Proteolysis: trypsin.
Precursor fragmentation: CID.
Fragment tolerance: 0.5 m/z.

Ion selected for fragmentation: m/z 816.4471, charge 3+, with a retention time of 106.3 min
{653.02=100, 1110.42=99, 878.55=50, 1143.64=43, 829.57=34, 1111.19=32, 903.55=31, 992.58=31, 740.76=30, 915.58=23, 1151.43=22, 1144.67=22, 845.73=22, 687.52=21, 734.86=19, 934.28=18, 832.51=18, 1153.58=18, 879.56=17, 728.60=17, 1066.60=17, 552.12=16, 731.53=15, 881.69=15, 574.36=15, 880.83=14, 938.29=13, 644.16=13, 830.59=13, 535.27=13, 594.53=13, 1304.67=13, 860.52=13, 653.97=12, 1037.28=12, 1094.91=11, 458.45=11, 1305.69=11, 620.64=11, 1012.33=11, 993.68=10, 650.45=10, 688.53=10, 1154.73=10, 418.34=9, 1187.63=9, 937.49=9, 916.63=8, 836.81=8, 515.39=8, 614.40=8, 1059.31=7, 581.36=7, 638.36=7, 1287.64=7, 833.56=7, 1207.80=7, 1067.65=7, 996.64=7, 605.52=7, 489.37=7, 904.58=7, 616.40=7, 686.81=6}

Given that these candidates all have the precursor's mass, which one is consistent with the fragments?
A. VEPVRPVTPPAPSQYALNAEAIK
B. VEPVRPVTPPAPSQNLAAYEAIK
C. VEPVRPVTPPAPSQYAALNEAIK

VEPVRPVTPPAPSQYAALNEAIK, labeled C.

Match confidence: firm
Assignments: {"y5+": 574.36, "b5+": 581.36, "a6+": 650.45, "y12++": 653.02, "y6+": 687.52, "b14++": 728.60, "y21+++": 740.76, "y8+": 829.57, "y8+ M+1": 830.59, "b16++": 845.73, "b8-H2O+": 860.52, "b8+": 878.55, "b8+ M+1": 879.56, "y18++": 934.28, "b18++": 937.49, "y9+": 992.58, "y9+ M+1": 993.68, "y19++": 1012.33, "b20++": 1059.31, "b21++": 1094.91, "y21++": 1110.42, "b11+": 1143.64, "b11+ M+1": 1144.67, "b22++": 1151.43, "y11+": 1207.80, "y12-NH3+": 1287.64, "y12+": 1304.67, "y12+ M+1": 1305.69}